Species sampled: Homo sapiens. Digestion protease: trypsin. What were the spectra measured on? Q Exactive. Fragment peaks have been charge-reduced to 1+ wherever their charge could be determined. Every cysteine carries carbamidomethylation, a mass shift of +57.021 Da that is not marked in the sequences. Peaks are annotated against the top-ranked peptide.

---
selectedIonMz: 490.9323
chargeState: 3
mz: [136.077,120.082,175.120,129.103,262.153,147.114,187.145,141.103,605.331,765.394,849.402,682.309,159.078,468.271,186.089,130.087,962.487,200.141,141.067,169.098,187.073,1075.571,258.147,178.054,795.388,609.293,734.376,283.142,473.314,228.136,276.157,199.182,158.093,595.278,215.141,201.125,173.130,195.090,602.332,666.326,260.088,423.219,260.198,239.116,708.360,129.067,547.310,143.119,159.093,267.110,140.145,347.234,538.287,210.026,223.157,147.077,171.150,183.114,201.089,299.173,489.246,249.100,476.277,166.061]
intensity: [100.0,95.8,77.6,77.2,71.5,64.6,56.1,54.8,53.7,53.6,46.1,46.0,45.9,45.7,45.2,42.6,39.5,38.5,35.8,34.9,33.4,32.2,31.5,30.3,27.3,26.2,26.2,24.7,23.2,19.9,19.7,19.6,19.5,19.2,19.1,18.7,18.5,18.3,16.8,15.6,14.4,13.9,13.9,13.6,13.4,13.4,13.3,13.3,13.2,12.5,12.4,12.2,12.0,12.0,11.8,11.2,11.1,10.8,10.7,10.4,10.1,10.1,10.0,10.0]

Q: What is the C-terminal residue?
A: Arginine, symbol R.

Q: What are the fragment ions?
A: a(2) at 141.103, y(1)-NH3 at 158.093, b(2) at 169.098, y(1) at 175.120, b(3) at 283.142, internal ANI at 299.173, y(4) at 468.271, y(9)++ at 538.287, y(5) at 605.331, y(6) at 734.376, y(7) at 849.402, y(8) at 962.487, y(9) at 1075.571

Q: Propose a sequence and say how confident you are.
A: PANILLDEHGHVR
Estimated confidence: firm

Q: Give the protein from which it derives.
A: Beta-adrenergic receptor kinase 1 (GRK2, P25098), residues 320 to 332.

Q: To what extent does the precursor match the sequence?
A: Error +0.8 ppm vs. calculated m/z 490.9319.

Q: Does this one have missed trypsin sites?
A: Zero missed sites.